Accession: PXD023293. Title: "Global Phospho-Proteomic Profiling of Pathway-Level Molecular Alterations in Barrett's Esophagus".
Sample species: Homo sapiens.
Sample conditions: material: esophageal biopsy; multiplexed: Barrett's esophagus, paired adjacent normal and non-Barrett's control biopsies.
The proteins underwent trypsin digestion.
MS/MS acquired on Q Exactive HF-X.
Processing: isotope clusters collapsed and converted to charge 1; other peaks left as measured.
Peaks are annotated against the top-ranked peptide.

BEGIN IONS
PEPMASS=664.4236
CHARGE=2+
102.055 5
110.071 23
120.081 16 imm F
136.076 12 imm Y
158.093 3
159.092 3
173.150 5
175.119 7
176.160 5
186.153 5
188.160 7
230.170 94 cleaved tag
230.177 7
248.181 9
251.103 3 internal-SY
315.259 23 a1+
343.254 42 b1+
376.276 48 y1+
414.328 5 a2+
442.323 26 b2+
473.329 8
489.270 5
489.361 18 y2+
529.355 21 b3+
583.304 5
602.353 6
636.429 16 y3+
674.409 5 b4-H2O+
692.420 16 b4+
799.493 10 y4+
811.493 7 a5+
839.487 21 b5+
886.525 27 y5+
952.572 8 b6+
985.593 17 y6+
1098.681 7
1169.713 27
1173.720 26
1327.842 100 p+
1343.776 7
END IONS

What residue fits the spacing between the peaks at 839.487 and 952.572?
The spacing comes out at 113.085. That corresponds to leucine or isoleucine (L/I), residue mass 113.084.

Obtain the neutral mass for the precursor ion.
1326.833 Da. Working: subtract the proton mass 1.00728 from the m/z, then multiply by 2.

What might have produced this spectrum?
1. [+229.1629]-LVSYFIK[+229.1629] - 99%

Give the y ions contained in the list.
y1, y2, y3, y4, y5 and y6.

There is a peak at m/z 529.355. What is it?
Peak m/z 529.355 -> b3+: the first 3 residues (LVS), charge 1+.

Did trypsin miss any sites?
There are none.